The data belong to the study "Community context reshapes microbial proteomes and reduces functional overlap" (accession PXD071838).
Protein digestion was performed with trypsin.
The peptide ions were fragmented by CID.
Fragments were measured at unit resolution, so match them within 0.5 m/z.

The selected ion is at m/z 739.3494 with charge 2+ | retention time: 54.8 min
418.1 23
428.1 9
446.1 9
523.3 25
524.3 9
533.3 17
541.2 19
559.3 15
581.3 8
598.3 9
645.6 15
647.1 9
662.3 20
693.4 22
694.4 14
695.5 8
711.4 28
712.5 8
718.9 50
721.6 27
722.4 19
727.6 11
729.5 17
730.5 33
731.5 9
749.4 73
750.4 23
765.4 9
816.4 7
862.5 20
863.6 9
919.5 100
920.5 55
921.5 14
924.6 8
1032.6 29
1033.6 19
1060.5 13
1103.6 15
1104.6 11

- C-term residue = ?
  R, arginine.

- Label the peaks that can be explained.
  y4 533.3
y5 662.3
y6 749.4
y7 862.5
y8 919.5
y9 1032.6
y10 1103.6
y12²⁺ 645.6
b5 446.1
b6 559.3
b8 729.5
b9 816.4
b11 1060.5
b7-H2O 598.3
b8-H2O 711.4
y3 or a5 418.1
precursor-H2O²⁺ 730.5
b8-H2O isotope 712.5
y6 isotope 750.4
y7 isotope 863.6
y8 isotope 920.5
y9 isotope 1033.6
y10 isotope 1104.6

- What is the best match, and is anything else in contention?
  STGEALGLSEDWGR - 0.99

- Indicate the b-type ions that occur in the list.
  b5, b6, b8, b9 and b11.

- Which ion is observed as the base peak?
  m/z 919.5 = y8; the last 8 residues (GLSEDWGR), charge 1+.